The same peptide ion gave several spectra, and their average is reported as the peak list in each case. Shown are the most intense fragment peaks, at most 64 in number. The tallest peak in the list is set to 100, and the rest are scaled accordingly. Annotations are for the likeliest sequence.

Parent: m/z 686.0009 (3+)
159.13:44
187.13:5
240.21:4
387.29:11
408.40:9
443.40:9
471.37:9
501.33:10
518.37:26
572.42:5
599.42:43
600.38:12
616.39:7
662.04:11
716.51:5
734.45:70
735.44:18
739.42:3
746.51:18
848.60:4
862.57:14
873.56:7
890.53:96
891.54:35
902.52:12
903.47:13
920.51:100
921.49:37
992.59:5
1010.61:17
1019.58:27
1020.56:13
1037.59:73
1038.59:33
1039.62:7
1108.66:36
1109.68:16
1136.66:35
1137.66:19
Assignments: 159.13 immonium W | 387.29 y3-NH3 | 408.40 b7-H2O(2+) | 443.40 a4 | 471.37 b4 | 501.33 y4-NH3 or y8-H2O(2+) | 518.37 y4 | 599.42 b5 | 600.38 b5 M+1 | 616.39 y5-NH3 | 662.04 b11(2+) | 716.51 y6-H2O | 734.45 y6 | 735.44 y6 M+1 | 746.51 b6 | 862.57 a8 | 873.56 b8-NH3 | 890.53 b8 | 891.54 b8 M+1 | 902.52 y7-H2O | 903.47 y7-NH3 | 920.51 y7 | 921.49 y7 M+1 | 1019.58 y8 | 1020.56 y8 M+1 | 1037.59 b9 | 1038.59 b9 M+1 | 1136.66 b10 | 1137.66 b10 M+1
Candidates, best first: {"RNISQFSGFVWTDNQEK": 0.99}
Mods: none
Calculated mass: 2054.9810 Da
Backbone bonds with an ion: 8 of 16
Order not shown by the fragments: R1-S4, S7-G8, T12-D13, N14-K17

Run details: Sample species: Zea mays. These are HCD spectra. Fragment m/z values are accurate only to about 0.5.